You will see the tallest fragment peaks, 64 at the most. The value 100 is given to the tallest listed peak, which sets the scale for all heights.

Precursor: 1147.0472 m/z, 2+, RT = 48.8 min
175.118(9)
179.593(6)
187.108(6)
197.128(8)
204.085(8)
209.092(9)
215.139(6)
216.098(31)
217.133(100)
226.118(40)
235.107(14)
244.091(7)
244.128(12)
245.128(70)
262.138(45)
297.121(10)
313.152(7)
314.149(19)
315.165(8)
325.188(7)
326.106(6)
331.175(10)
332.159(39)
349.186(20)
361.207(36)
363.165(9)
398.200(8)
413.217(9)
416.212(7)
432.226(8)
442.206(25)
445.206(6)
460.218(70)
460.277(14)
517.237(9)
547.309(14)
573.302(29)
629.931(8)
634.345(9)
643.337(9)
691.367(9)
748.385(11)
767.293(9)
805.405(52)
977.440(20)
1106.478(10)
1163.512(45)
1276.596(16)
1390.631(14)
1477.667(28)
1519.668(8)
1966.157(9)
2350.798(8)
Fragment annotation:
ion	m/z
b_3-H2O	226.118
int GEG	244.091
b_3	244.128
y_2	262.138
int PFS-H2O	314.149
int ISN	315.165
int PFS	332.159
y_3	361.207
int FSQ	363.165
int SQIS	416.212
int PFSQ	460.218
y_4	460.277
y_5	547.309
int PFSQI	573.302
y_6	634.345
y_7	691.367
y_8	748.385
y_9	805.405
y_11	977.440
y_12	1106.478
y_13	1163.512
y_14	1276.596
y_15	1390.631
y_16	1477.667
First choice: GSVPFSQISNLGEGDGGGSSVVDK - high, 99%
Mods: none
Formula: C96H153N27O38

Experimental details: Enzyme used for proteolysis: trypsin. Fragmentation | HCD.